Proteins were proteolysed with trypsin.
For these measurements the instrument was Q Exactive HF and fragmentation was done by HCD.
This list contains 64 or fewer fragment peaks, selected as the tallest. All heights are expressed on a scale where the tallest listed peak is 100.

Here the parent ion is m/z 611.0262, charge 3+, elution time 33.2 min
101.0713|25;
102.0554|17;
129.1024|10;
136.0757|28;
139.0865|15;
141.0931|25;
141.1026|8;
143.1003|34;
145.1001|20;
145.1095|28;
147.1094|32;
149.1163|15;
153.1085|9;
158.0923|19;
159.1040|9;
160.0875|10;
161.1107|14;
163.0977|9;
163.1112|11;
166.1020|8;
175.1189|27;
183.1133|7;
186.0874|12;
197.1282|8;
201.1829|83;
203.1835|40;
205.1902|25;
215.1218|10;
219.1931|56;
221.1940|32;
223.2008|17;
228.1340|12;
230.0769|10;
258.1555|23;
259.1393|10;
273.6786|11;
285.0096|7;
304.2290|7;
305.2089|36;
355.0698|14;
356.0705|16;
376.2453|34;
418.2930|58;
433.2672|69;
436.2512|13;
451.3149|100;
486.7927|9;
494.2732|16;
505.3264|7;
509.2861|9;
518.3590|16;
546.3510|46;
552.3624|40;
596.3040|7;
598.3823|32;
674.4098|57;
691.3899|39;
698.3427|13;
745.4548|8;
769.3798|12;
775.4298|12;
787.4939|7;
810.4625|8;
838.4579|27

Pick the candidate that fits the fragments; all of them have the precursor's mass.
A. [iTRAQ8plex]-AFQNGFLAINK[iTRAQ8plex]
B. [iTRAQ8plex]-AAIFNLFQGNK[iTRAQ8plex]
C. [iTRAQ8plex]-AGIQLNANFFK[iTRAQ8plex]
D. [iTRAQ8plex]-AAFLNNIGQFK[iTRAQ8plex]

C, which is [iTRAQ8plex]-AGIQLNANFFK[iTRAQ8plex]. Ion matches (b and y): 3 for A, 2 for B, 8 for C and 3 for D.

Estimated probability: 99%
Ion assignments: imm Q 101.0713, cleaved tag 305.2089, b1 376.2453, b2 433.2672, y1 451.3149, a3 518.3590, b3 546.3510, y2 598.3823, b4 674.4098, y9-17^2 691.3899, y3 745.4548, b5 787.4939